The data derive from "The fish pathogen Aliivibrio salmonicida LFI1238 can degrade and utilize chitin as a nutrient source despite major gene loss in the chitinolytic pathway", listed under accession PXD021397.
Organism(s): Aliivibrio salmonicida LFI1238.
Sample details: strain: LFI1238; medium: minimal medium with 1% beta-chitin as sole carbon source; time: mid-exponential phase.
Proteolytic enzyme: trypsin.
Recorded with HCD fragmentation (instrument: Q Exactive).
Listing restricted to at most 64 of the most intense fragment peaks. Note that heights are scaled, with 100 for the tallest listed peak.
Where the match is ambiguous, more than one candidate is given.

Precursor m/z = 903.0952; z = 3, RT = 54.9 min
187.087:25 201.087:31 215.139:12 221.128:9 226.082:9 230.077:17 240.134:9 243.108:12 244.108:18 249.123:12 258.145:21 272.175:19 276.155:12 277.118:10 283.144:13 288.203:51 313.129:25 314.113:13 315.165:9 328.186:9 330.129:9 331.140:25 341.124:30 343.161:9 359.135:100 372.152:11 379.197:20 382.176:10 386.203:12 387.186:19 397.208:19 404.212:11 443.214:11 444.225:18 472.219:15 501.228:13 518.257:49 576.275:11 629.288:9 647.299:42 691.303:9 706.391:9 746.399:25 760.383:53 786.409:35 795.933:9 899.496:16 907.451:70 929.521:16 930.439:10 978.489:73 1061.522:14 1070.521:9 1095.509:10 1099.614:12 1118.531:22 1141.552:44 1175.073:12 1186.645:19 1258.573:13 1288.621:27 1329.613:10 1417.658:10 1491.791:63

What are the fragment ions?
276.16 is y2 | 404.21 is y3 | 518.26 is y4 | 647.30 is y5 | 760.38 is y6 | 907.45 is y7 | 978.49 is y8 | 1141.55 is y9 | 1288.62 is y10 | 1417.66 is y11 | 1118.53 is y18^2 | 1175.07 is y19^2 | 359.14 is b3 | 472.22 is b4 | 1095.51 is b18^2 | 258.15 is y2-H2O | 386.20 is y3-H2O | 387.19 is y3-NH3 | 501.23 is y4-NH3 | 629.29 is y5-H2O | 341.12 is b3-H2O | 331.14 is a3 | 444.23 is a4 | 230.08 is internal DN | 243.11 is internal NQ | 244.11 is internal GW | 249.12 is internal EF-CO | 277.12 is internal EF | 315.17 is internal KAD | 343.16 is internal IDN | 372.15 is internal ENQ | 382.18 is internal FYA

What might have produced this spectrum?
N(deam)GWIDNFKADKEFYAFLENQEK [highly likely, 95%]

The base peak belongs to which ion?
The ion b3 accounts for m/z 359.135: the first 3 residues (NGW), charge 1+.